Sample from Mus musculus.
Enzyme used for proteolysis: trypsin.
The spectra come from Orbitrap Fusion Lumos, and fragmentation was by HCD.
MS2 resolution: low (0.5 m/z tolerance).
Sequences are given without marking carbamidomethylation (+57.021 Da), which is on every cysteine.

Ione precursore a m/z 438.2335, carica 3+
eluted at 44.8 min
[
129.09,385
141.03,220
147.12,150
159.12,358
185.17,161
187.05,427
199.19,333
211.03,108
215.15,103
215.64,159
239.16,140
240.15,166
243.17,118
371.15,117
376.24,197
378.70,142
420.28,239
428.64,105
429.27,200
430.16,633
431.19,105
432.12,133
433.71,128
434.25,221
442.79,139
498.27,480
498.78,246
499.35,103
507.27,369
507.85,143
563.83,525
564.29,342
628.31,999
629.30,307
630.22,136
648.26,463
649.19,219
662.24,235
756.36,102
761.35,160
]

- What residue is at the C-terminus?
  R, arginine.

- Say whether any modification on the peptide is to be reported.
  No.

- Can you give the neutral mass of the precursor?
  Taking the proton mass 1.00728 off the m/z and then multiplying by 3 gives 1311.679 Da.

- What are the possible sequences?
  GEIEQKPTPASR (99%)

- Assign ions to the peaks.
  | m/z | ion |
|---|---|
| 430.16 | y4 |
| 756.36 | y7 |
| 378.70 | y7++ |
| 507.27 | y9++ |
| 563.83 | y10++ |
| 187.05 | b2 |
| 429.27 | b4 |
| 159.12 | a2 |
| 628.31 | y6 or y11++ |
| 431.19 | y4 iso1 |